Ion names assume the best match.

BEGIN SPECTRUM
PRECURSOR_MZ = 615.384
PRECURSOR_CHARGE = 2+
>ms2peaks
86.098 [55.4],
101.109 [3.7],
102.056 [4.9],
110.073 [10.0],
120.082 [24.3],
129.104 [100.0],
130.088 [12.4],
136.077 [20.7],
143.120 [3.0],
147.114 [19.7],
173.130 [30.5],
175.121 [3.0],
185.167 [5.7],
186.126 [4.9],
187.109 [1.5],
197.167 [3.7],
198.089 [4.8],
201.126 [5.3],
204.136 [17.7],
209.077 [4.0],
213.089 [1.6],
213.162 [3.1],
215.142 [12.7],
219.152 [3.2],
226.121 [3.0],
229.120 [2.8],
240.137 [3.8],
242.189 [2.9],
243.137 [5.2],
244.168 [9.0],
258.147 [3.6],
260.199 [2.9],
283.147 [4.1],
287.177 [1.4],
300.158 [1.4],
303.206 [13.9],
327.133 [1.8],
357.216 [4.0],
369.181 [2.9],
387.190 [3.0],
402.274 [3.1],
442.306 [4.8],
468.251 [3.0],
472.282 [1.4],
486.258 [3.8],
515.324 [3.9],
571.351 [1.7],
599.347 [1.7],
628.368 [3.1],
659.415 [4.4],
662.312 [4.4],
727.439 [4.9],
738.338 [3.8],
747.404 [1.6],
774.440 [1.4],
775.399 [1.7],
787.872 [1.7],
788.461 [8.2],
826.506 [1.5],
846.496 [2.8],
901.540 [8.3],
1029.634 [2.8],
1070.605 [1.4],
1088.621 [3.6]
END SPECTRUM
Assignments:
- y1, 147.114
- y2, 244.168
- y7, 788.461
- y8, 901.540
- y9, 1029.634
- y9++, 515.324
- b2, 201.126
- b4, 442.306
- y1-H2O, 129.104
- y1-NH3, 130.088
- a2, 173.130
- internal LKN(deam), 357.216
- L/I immonium, 86.098
- K immonium, 101.109
Suggested sequence: ISKLKN(deam)TISPK 99%
Calculated monoisotopic mass: 1228.7391 Da; Order not shown by the fragments: I1-S2, K5-S9

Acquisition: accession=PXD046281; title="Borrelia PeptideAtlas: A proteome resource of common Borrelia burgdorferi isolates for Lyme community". The sample was obtained from Borreliella burgdorferi. Recorded for this sample: strain: B31; time: stationary phase; method: Q Exactive.